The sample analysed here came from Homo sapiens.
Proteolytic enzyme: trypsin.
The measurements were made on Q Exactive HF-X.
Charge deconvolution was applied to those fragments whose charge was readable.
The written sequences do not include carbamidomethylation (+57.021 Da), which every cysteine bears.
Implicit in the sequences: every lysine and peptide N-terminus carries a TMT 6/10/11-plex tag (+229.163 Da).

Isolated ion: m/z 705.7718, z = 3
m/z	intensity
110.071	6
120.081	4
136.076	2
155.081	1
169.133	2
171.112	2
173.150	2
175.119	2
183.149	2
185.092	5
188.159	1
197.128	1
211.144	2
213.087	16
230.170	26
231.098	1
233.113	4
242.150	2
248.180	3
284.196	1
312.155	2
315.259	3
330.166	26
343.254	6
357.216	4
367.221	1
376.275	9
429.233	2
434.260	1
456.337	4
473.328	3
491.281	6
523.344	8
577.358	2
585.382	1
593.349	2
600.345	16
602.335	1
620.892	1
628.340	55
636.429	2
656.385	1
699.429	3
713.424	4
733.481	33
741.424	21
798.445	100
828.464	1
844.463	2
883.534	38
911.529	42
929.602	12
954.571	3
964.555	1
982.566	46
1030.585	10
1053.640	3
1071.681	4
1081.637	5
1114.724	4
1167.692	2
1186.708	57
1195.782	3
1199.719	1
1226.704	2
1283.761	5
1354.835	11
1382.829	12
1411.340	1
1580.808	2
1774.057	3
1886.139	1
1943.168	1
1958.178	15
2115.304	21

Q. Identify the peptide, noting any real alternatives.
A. LLEEKDPVPLFK [99%]

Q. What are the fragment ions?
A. 1186.708 b6, 733.481 y4, 230.170 tag ion, 2115.304 precursor, 1382.829 b8, 929.602 y6, 1354.835 a8, 376.275 y1, 523.344 y2, 343.254 b1, 1283.761 b7, 120.081 Imm-F, 456.337 b2, 1071.681 b5, 315.259 a1, 636.429 y3, 312.155 DPV internal, 585.382 b3, 602.335 EKD internal